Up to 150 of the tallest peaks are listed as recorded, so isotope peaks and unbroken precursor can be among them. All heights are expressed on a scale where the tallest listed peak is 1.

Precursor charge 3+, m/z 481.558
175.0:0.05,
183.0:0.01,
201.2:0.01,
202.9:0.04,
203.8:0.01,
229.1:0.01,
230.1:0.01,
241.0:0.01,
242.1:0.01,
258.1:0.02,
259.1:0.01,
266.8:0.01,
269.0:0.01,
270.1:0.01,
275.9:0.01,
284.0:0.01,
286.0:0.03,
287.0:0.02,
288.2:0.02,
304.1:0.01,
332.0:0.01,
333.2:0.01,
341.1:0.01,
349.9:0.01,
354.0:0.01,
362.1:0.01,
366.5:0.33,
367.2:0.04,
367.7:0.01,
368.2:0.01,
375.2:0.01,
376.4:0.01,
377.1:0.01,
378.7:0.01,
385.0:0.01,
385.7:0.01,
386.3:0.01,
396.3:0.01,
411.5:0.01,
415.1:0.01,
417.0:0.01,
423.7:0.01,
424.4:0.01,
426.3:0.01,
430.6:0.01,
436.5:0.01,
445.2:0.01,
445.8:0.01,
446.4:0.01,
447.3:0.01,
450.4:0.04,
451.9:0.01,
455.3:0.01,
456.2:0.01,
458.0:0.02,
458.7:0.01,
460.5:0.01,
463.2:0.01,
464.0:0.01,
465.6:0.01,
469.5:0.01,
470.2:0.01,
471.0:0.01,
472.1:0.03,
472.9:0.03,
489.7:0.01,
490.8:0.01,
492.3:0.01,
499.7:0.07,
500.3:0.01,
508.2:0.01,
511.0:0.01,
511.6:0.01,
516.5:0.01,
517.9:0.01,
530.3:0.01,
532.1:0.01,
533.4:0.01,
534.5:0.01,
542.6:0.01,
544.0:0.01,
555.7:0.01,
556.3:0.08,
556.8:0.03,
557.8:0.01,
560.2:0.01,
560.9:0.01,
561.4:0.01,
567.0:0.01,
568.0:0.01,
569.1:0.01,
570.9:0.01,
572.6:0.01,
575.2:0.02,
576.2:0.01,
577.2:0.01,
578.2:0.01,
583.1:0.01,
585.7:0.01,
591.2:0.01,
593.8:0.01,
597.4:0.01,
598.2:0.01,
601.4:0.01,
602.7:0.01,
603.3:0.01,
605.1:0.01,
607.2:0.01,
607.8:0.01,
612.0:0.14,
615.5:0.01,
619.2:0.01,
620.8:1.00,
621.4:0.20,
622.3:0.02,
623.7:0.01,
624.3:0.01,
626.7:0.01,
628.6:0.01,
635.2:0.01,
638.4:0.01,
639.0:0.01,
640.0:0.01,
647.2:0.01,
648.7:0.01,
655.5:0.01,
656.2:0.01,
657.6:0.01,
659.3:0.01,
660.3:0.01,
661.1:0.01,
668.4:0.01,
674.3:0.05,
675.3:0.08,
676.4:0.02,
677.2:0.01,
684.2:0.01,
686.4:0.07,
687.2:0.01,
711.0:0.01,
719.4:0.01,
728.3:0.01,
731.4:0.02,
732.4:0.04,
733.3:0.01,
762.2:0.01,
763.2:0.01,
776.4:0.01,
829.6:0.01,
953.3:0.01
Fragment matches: 620.8 -> y10++, 612.0 -> y10-H2O++, 556.3 -> y9++, 499.7 -> y8++, 686.4 -> y11++, 202.9 -> b2, 450.4 -> y7++
Sequences that fit:
1) AMEIVHDDDELR - 0.99
Modifications: none; Matched intensity: 47%; Cleavages seen: 5 of 11; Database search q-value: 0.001; Protein: Carbamoyl phosphate synthase large chain (carB, Q9HP43); Protein's organism: Halobacterium salinarum; Residues the ladder does not order: H6-R12

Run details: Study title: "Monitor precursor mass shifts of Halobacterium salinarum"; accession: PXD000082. The study covers Halobacterium salinarum and Homo sapiens. Recorded for this sample: strain: NRC-1; material: gas vesicle-depleted cell lysate; medium: complex Halobacterium medium with trace metals (CM+). Protease: trypsin. Spectra from LTQ Orbitrap, fragmentation method CID. The fragment scans are low resolution (about ±0.5 m/z).